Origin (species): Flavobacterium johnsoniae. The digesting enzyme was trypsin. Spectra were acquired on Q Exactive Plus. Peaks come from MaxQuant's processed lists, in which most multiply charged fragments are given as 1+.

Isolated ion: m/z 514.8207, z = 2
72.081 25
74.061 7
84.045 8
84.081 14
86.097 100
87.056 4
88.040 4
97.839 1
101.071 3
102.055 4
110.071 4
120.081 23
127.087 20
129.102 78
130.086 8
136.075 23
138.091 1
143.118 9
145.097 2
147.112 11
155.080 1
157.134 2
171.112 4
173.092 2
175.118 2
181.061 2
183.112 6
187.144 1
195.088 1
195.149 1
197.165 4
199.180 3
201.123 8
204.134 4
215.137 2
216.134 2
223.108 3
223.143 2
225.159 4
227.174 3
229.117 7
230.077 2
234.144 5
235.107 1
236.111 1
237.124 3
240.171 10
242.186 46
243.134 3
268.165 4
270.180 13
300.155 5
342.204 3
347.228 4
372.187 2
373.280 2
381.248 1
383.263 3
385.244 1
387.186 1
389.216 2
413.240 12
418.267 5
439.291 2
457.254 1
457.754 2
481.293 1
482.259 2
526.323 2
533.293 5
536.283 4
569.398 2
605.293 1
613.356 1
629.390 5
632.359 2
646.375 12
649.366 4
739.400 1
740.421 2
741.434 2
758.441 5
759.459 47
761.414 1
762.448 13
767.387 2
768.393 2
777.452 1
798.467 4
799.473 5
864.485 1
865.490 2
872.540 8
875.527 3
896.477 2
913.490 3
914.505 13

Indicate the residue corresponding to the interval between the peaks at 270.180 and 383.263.
Taking the difference yields 113.083, in agreement with leucine or isoleucine (L/I), residue mass 113.084.

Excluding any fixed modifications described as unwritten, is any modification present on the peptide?
Yes. Modification entry: carbamidomethylation on the N-terminus.

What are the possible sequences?
[+57.0215]-VIIIDALSK
Estimated confidence: probable
Competing matches: none

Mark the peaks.
147.112 (y1) | 234.144 (y2) | 347.228 (y3) | 418.267 (y4) | 533.293 (y5) | 646.375 (y6) | 759.459 (y7) | 872.540 (y8) | 270.180 (b2) | 383.263 (b3) | 130.086 (y1-NH3) | 216.134 (y2-H2O) | 201.123 (y4-NH3^2+) | 129.102 (a1) | 242.186 (a2) | 199.180 (internal II-CO) | 227.174 (internal II) | 229.117 (internal ID) | 300.155 (internal IDA) | 342.204 (internal IID) | 387.186 (internal DALS) | 413.240 (internal IIDA) | 72.081 (Imm-V) | 84.081 (Imm-K-NH3) | 86.097 (Imm-L/I) | 88.040 (Imm-D)

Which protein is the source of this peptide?
prolyl oligopeptidase (SAMN05444388_101632, A0A1M5GZK3), residues 167 to 175.

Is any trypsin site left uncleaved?
No.

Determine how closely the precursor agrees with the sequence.
The error is -0.9 ppm relative to the theoretical m/z of 514.8211.